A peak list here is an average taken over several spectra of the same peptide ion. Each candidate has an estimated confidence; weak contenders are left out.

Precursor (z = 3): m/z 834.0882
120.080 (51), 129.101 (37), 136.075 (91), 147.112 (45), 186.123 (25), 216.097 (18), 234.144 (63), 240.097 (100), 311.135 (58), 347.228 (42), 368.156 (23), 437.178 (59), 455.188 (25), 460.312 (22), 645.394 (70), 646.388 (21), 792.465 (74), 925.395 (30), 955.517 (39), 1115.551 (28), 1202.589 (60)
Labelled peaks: 147.112 is y1, 234.144 is y2, 347.228 is y3, 460.312 is y4, 645.394 is y6, 792.465 is y7, 955.517 is y8, 1115.551 is y9, 1202.589 is y10, 129.101 is y1-H2O, 120.080 is b2-H2O^2, 216.097 is AGS internal, 311.135 is YF internal, 368.156 is YFG internal, 136.075 is Imm-Y, 646.388 is y6 13C
Call: QKAGSLNNESGLVSC[Carbamidomethyl]YFGQLLSK (probable, 90%)
Modified residues: carbamidomethylation on C15 | Chemical formula: C108H174N30O36S | Intensity explained: 76% | Bonds covered: 9 of 22

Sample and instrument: Organism: Homo sapiens. Peptide fragmentation: HCD.